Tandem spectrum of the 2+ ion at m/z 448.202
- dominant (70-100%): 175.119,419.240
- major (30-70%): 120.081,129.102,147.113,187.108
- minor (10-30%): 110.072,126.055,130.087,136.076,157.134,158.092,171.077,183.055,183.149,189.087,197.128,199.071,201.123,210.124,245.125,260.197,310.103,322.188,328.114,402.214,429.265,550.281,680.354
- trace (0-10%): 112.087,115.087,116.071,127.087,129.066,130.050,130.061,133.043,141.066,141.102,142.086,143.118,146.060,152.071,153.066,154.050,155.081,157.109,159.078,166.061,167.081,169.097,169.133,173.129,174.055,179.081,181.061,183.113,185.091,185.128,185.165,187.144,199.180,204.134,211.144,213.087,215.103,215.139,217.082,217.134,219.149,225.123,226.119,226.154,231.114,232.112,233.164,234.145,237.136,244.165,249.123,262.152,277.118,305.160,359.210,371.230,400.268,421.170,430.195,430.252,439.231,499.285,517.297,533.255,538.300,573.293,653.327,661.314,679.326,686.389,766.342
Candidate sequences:
1. ESEMPFR: very high
Chemical formula: C38H58N10O13S
Matched intensity: 38%
Bonds covered: 5 of 6
Order taken from the database: E1-S2
Matched peaks: 112.087 is Imm-R-NH3, 120.081 is Imm-F, 157.109 is y1-H2O+, 158.092 is y1-NH3+, 175.119 is y1+, 189.087 is a2+, 199.071 is b2-H2O+, 217.082 is b2+, 305.160 is y2-NH3+, 322.188 is y2+, 328.114 is b3-H2O+, 402.214 is y3-NH3+, 419.240 is y3+, 533.255 is y4-NH3+, 550.281 is y4+, 661.314 is y5-H2O+, 679.326 is y5+

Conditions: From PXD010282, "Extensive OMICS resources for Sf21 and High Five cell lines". Species in the dataset: Spodoptera frugiperda and Trichoplusia ni. Sample details: strain: Sf21; material: cells; extract: tryptic peptides, high pH reversed-phase prefractionated; method: MaxQuant Andromeda peak list, HCD FTMS. Digestion was done with trypsin. These are deconvoluted peaks, so an ion of higher charge, the precursor included, can appear at its 1+ m/z.